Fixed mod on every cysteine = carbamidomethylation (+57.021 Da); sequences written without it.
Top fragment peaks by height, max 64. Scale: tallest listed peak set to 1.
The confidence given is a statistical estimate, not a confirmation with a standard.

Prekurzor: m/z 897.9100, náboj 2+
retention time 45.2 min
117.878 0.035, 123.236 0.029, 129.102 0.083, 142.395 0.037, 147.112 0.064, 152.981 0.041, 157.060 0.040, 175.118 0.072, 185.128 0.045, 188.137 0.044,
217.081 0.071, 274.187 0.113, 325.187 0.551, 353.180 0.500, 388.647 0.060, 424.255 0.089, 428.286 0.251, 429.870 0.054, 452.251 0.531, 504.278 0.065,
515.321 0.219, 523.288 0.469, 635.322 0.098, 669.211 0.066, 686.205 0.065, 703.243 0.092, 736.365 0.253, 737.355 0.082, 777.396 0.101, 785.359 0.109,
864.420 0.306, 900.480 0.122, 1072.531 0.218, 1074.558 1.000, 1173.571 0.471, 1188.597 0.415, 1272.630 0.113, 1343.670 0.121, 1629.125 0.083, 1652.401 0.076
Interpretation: SENSGMNPIQTMTEVR at M+1 (prob. 0.85); alternatively another sequence or form (prob. 0.15)
Calculated mass: 1792.8084 Da; Source protein: T-complex protein 1 subunit epsilon (CCT5, P48643); Protein positions: 463-478; Residues the ladder does not order: S1-E2, N3-M6, P8-I9, T13-E14
Explained peaks: 175.12 y(1), 217.08 b(2), 274.19 y(2), 325.19 NPI internal, 504.28 y(4), 635.32 y(5), 703.24 b(7)-17, 736.37 y(6), 864.42 y(7), 1074.56 y(9), 1188.60 y(10)

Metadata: The analysed material came from Homo sapiens. Ion dissociation was performed by HCD.